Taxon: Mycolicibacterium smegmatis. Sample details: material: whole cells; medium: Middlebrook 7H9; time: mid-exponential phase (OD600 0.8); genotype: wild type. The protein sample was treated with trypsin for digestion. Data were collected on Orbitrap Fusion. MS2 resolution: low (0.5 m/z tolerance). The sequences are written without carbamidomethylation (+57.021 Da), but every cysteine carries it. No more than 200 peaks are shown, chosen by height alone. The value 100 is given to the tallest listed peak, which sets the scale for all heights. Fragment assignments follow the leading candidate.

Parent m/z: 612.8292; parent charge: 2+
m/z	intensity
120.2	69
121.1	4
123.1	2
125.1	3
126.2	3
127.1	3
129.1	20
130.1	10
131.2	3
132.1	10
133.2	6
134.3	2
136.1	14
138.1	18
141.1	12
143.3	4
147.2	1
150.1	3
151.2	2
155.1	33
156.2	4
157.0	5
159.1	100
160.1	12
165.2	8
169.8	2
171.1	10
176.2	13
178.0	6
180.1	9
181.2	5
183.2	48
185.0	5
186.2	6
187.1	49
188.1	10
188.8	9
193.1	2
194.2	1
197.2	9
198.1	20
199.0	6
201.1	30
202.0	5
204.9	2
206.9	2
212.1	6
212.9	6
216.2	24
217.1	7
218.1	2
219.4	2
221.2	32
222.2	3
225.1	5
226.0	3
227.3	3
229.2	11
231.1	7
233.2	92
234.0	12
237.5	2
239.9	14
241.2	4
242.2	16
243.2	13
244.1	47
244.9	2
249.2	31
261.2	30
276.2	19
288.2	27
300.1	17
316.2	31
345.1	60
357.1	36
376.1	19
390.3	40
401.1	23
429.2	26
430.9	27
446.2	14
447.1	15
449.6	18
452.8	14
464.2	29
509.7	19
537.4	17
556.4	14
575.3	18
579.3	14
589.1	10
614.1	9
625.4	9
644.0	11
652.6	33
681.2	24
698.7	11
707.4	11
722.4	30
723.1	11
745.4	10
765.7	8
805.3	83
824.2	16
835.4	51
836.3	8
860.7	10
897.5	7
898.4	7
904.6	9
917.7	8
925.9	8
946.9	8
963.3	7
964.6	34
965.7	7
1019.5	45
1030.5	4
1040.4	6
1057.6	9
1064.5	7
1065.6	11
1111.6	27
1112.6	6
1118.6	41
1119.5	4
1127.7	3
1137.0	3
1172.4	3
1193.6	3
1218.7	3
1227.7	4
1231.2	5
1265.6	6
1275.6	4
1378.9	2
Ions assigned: 147.2 is y1, 276.2 is y2, 575.3 is y5, 288.2 is y5++, 722.4 is y6, 835.4 is y7, 964.6 is y8, 1111.6 is y9, 556.4 is y9++, 261.2 is b2, 390.3 is b3, 707.4 is b6, 129.1 is y1-H2O, 233.2 is a2, 120.2 is Imm-F, 836.3 is y7 M+1, 965.7 is y8 M+1, 1112.6 is y9 M+1
Call: IFEIFGEIEK
Match probability: 0.99
Next best: nothing close
Elemental formula: C59H89N11O17
Calculated monoisotopic mass: 1223.6438 Da
Cleavages seen: 8 of 9
Protein match: Formyl-CoA:oxalate CoA-transferase (frc, I7G1A9)
Taxon: Mycolicibacterium smegmatis
Measured neutral mass: 1223.644 Da